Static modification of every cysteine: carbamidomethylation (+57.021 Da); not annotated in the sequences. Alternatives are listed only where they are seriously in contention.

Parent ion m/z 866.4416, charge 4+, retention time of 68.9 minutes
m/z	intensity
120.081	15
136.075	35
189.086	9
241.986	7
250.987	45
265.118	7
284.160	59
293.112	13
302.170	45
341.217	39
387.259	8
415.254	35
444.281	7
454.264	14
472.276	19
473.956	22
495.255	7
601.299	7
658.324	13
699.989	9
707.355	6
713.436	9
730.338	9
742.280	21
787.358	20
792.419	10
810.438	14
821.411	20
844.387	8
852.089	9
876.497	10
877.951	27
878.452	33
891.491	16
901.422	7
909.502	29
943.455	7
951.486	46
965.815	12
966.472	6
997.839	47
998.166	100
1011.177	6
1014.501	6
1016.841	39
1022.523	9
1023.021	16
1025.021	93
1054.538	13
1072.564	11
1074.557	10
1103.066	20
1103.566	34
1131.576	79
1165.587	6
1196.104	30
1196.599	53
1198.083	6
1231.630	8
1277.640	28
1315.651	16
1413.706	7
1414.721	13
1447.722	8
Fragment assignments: 341.22 y3+ | 713.44 y6+ | 876.50 y7+ | 1165.59 y10+ | 1413.71 y12+ | 707.36 y12++ | 821.41 y14++ | 877.95 y15++ | 951.49 y16++ | 1025.02 y17++ | 1074.56 y18++ | 1103.07 y19++ | 1131.58 y20++ | 1196.10 y21++ | 1277.64 y22++ | 852.09 y22+++ | 1447.72 y26++ | 997.84 y27+++ | 1016.84 y28+++ | 1054.54 y29+++ | 189.09 b2+ | 302.17 b3+ | 415.25 b4+ | 472.28 b5+ | 810.44 b9+ | 909.50 b10+ | 1072.56 b11+ | 1315.65 b14+ | 1414.72 b15+ | 284.16 b3-H2O+ | 454.26 b5-H2O+ | 792.42 b9-H2O+ | 891.49 b10-H2O+ | 387.26 a4+ | 444.28 a5+ | 265.12 internal YE-CO | 293.11 internal YE | 601.30 internal PPGSVY | 120.08 immonium F | 136.08 immonium Y | 878.45 y15++ 13C | 998.17 y27+++ 13C | 1103.57 y19++ 13C | 1196.60 y21++ 13C
Peptide call: STILGPPGSVYEGGVFFLDITFSSDYPFKPPK
P(correct): 99%
Other candidates: none found
Modified residues: none; Calculated monoisotopic mass: 3461.7435 Da; Precursor error: -1.8 ppm; Backbone bonds with an ion: 20 of 31; Protein match: Ubiquitin-conjugating enzyme E2 E3 (UBE2E3, Q969T4); Protein positions: 95-126; Residues whose order the peaks leave open: S1-T2, P7-S9, D19-I20, T21-F22, S23-D25, P27-K29, P30-K32

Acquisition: Sample species: Homo sapiens. The sample was digested using trypsin. Dissociation method: HCD.